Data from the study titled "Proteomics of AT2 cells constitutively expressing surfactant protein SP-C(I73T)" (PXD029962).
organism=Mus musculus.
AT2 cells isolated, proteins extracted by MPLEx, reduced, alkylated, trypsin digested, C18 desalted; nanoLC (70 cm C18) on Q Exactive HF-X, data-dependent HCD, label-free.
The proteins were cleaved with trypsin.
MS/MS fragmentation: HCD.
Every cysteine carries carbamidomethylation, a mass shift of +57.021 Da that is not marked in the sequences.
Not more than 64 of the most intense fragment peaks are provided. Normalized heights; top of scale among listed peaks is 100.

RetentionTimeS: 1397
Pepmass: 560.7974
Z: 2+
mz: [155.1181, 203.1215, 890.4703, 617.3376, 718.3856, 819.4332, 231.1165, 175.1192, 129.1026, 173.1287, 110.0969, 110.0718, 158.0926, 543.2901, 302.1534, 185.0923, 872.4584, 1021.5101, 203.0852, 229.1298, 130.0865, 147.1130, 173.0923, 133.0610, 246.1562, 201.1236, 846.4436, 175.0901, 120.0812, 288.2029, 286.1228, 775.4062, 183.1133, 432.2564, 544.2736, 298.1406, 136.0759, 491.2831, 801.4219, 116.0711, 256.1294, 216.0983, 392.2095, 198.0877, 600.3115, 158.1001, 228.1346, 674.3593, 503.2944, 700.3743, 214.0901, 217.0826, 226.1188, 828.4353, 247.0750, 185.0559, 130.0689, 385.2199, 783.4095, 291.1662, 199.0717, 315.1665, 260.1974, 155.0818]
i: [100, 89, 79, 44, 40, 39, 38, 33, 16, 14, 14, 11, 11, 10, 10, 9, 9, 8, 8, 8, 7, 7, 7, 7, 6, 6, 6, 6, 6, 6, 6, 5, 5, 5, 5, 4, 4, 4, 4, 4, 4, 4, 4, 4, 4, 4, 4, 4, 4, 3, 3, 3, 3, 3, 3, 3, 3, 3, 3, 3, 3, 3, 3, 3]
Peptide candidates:
1. VMATTGGTNLR, 0.90
PTMs: none; Precursor mass error: +8.6 ppm; Cleavages seen: 8 of 10; Source protein: Probable ATP-dependent RNA helicase DDX6 (Ddx6, P54823); Taxon: Mus musculus; Measured neutral mass: 1119.580 Da
Labelled peaks: 155.0818 (int AT-H2O); 158.0926 (y1-NH3); 173.0923 (int AT); 175.0901 (int MA-CO); 175.1192 (y1); 198.0877 (int TN-H2O); 203.0852 (int MA); 203.1215 (a2); 216.0983 (int TN); 228.1346 (int NL); 231.1165 (b2); 288.2029 (y2); 302.1534 (b3); 385.2199 (y3-NH3); 503.2944 (y4); 543.2901 (y5-NH3); 600.3115 (y6-NH3); 617.3376 (y6); 700.3743 (y7-H2O); 718.3856 (y7); 801.4219 (y8-H2O); 819.4332 (y8); 872.4584 (y9-H2O); 890.4703 (y9); 1021.5101 (y10)